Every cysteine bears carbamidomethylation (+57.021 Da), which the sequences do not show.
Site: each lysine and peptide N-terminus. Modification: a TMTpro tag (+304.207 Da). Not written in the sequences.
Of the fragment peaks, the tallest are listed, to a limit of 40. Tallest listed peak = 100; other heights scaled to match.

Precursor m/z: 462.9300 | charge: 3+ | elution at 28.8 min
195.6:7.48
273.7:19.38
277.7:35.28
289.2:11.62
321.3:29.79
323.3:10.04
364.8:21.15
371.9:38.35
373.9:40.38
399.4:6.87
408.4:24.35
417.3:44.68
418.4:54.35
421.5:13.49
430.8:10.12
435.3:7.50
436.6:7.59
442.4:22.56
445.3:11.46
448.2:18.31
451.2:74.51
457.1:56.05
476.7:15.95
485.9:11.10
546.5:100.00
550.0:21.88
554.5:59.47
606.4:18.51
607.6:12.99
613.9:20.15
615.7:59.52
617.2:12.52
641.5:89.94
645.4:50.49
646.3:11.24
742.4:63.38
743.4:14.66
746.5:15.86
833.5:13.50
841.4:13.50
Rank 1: LGRDSEIHR
Confidence in the match: medium
Labelled peaks: 277.7 is y_4(2+); 321.3 is y_5(2+); 364.8 is b_4-18(2+); 373.9 is b_4(2+); 408.4 is b_5-18(2+) or y_3-17; 417.3 is b_5(2+); 418.4 is b_1; 554.5 is y_4; 641.5 is y_5; 746.5 is b_4; 833.5 is b_5

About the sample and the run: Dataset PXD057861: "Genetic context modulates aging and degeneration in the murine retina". The sample derives from Mus musculus. Sample conditions: material: retina; mixed conditions: nine mouse strains at 4, 12 and 18 months, both sexes, plus pooled carrier channel. Enzyme: trypsin. The peptide ions were fragmented by CID; the mass spectrometer was Orbitrap Eclipse. Fragment masses are of low resolution, good to about 0.5 m/z.